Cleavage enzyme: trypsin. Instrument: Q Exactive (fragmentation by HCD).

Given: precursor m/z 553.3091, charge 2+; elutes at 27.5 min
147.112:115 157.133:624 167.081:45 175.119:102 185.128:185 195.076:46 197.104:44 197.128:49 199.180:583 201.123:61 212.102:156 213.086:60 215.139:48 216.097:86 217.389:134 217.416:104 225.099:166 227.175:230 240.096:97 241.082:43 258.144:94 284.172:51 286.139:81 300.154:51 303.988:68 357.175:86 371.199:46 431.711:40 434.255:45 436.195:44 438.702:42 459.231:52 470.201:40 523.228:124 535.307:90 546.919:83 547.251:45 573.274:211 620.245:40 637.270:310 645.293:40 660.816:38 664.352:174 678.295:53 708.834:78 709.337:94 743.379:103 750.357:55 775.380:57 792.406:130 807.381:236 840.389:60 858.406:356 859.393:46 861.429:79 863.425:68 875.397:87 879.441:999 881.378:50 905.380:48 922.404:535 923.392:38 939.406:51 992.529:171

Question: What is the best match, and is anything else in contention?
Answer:
1) ILSQETSTVK [near certain]

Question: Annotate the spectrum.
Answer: 147.112 y1+, 199.180 a2+, 227.175 b2+, 431.711 y8-NH3++, 434.255 y4+, 535.307 y5+, 664.352 y6+, 775.380 y7-NH3+, 792.406 y7+, 861.429 y8-H2O+, 879.441 y8+, 992.529 y9+
Looks chimeric with: AIDGLNSNM[Oxidation]R (2+), giving 175.119 y1+, 185.128 b2+, 300.154 b3+, 357.175 b4+, 436.195 y3+, 523.228 y4+, 637.270 y5+, 750.357 y6+, 807.381 y7+, 922.404 y8+